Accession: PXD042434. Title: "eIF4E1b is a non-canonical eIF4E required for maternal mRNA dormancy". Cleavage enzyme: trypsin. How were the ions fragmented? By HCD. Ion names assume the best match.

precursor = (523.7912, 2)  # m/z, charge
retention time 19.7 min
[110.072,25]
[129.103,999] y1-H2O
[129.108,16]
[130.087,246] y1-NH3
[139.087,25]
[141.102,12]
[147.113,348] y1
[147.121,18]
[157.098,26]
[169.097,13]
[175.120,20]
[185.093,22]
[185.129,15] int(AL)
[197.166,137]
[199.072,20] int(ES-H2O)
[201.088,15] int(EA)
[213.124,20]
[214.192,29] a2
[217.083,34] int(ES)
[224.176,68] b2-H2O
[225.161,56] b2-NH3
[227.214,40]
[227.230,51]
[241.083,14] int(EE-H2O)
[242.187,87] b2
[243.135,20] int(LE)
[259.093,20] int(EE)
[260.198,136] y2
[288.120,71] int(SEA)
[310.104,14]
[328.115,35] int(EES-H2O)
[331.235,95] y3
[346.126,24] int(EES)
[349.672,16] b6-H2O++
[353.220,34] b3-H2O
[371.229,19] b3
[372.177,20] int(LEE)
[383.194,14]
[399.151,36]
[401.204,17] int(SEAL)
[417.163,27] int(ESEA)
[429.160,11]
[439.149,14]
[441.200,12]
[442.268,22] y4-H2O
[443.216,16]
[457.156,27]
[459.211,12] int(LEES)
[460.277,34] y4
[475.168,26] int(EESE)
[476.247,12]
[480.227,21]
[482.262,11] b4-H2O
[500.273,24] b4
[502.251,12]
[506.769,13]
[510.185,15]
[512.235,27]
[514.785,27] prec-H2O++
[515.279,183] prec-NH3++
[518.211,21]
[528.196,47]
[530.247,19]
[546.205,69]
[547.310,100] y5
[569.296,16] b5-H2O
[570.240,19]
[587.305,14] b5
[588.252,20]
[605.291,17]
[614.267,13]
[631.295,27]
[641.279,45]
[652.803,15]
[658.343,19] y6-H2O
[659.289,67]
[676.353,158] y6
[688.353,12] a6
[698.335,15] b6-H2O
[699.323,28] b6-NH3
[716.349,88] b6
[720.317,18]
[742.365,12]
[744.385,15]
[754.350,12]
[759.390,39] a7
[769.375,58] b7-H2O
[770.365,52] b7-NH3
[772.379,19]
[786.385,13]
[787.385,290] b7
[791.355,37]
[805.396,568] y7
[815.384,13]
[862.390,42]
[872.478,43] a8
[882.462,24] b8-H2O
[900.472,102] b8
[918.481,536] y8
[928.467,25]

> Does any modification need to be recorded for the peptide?
No, none to report.

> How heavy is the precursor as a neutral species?
1045.568 Da, found by subtracting 1.00728 from the m/z and multiplying the difference by 2.

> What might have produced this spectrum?
KLEESEALK
Reliability: 99%

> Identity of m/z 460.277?
The peak at m/z 460.277 is assigned to y4, which represents the last 4 residues (EALK), charge 1+.